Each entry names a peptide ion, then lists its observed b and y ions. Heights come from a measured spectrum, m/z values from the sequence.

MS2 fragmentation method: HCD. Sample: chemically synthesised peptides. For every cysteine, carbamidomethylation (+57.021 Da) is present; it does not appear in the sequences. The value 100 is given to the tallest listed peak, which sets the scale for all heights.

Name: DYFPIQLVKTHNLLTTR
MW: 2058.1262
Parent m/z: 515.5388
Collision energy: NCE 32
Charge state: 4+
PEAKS
545.330;100[y14+++] 594.353;79[y15+++] 712.423;46[y12++] 279.098;30[b2]
648.393;29[y11++] 768.965;28[y13++] 591.851;17[y10++] 490.298;16[y4]
717.425;14[y6] 542.317;13[y9++] 377.214;10[y3] 603.382;9[y5]
512.979;8[y13+++] 955.532;7[y8] 817.491;6[y14++] 427.746;6[y7++]
854.484;6[y7] 478.270;6[y8++] 175.119;5[y1] 1083.627;4[y9]
475.284;3[y12+++] 426.166;2[b3] 1182.695;2[y10] 276.167;2[y2]
595.330;1[b15+++] 359.216;1[y6++] 1295.779;1[y11]
//

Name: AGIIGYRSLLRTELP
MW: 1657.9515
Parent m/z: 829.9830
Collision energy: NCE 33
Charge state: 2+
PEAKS
715.909;100[b13++] 772.451;45[b14++] 242.150;26[b3] 116.071;23[y1]
600.864;13[b11++] 928.546;11[y8] 229.155;11[y2] 355.234;7[b4]
652.870;6[y11++] 931.536;4[b9]
//

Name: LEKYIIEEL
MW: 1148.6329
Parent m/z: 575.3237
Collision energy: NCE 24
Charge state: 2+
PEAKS
243.134;100[b2] 889.503;61[b7] 1018.546;61[b8] 647.376;56[b5]
760.460;55[b6] 132.102;49[y1] 907.513;40[y7] 509.776;39[b8++]
261.145;28[y2] 390.187;19[y3] 1036.556;16[y8] 445.255;16[b7++]
534.292;13[b4] 503.271;12[y4] 371.229;8[b3] 779.419;3[y6]
616.355;3[y5]
//

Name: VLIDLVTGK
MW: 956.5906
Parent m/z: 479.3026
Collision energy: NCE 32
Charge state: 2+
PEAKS
745.445;100[y7] 213.160;49[b2] 632.361;46[y6] 305.182;38[y3]
858.529;20[y8] 517.334;18[y5] 404.250;12[y4] 204.134;8[y2]
441.271;7[b4] 147.113;3[y1] 373.226;2[y7++] 326.244;1[b3]
554.355;1[b5]
//

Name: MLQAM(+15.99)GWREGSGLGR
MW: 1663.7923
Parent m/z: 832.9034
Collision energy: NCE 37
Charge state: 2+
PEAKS
175.119;100[y1] 546.299;94[y6] 373.190;77[b3] 675.342;45[y7]
245.132;42[b2] 537.776;41[y10++] 444.228;38[b4] 402.246;32[y4]
232.140;13[y2]
//